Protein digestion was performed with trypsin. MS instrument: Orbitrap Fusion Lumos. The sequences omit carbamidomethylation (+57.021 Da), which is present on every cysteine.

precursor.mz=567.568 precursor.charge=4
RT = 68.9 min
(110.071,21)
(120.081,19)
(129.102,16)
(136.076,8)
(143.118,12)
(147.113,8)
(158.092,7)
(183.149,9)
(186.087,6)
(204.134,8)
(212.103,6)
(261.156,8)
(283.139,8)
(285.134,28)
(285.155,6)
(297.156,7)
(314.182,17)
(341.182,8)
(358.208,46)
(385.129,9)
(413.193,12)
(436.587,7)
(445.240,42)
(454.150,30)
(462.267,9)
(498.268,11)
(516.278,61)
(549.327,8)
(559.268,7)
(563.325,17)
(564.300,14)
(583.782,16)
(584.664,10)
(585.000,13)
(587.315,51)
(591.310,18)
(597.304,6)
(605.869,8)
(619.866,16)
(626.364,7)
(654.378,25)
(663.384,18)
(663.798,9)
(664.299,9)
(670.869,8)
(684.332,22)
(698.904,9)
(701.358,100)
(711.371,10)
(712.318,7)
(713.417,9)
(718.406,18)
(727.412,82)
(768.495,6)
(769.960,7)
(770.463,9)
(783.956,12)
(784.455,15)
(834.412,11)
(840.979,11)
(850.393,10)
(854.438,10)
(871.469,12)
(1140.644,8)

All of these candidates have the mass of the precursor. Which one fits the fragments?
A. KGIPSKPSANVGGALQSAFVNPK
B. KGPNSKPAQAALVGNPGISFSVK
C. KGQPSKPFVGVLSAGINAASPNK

KGQPSKPFVGVLSAGINAASPNK (C). Matched b and y fragment ions: 2 for A, 1 for B and 19 for C.

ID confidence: near certain
Fragment annotation:
mz,ion
701.36,y7
727.41,b15^2
516.28,y5
587.32,y6
358.21,y3
445.24,y4
654.38,b13-18^2
684.33,y7-17
120.08,immonium F
718.41,b15-18^2
663.38,b13^2
563.33,b11^2
314.18,b3
129.10,y1-18
619.87,b12^2
784.46,b16^2 M+1
585.00,b18^3 M+1
783.96,b16^2
871.47,y9
840.98,b17^2
498.27,b5
854.44,y9-17
584.66,b18^3
698.90,b14^2
147.11,y1
283.14,int(GQP)
341.18,y3-17
261.16,y2
158.09,int(GQ-28)
297.16,b3-17
626.36,b6
186.09,int(GQ)
285.16,y6-18^2
212.10,int(PN)